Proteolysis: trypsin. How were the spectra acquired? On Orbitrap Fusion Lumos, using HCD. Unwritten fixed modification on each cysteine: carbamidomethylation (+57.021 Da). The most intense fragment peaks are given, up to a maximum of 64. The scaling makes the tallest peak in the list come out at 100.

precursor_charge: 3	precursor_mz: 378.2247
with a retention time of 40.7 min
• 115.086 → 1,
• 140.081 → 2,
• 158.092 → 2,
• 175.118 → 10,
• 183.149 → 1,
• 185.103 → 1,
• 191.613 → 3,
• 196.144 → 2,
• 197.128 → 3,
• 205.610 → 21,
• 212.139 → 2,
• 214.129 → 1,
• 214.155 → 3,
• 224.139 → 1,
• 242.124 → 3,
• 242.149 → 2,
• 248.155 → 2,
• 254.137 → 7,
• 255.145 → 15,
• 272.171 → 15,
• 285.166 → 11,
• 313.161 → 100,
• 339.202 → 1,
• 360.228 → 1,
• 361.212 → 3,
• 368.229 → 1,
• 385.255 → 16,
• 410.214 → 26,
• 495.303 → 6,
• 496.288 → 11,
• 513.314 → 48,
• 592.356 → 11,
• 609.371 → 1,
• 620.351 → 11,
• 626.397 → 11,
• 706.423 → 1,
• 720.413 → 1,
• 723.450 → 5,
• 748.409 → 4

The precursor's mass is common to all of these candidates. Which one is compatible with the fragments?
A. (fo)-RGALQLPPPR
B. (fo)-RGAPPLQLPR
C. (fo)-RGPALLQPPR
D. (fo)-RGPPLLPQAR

Final answer: B, (fo)-RGAPPLQLPR. b and y ions with a match: 5 for A, 14 for B, 7 for C and 3 for D.

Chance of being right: 85%
Peaks accounted for: {"158.092": "y1-NH3", "175.118": "y1", "185.103": "b1", "205.610": "b4++", "214.129": "a2", "214.155": "int LQ-CO", "242.124": "b2", "242.149": "int LQ", "254.137": "b5++", "255.145": "y2-NH3", "272.171": "y2", "285.166": "a3", "313.161": "b3", "339.202": "int PLQ", "368.229": "y3-NH3", "385.255": "y3", "410.214": "b4", "495.303": "y4-H2O", "496.288": "y4-NH3", "513.314": "y4", "592.356": "a6", "609.371": "y5-NH3", "620.351": "b6", "626.397": "y5", "706.423": "y6-NH3", "720.413": "a7", "723.450": "y6", "748.409": "b7"}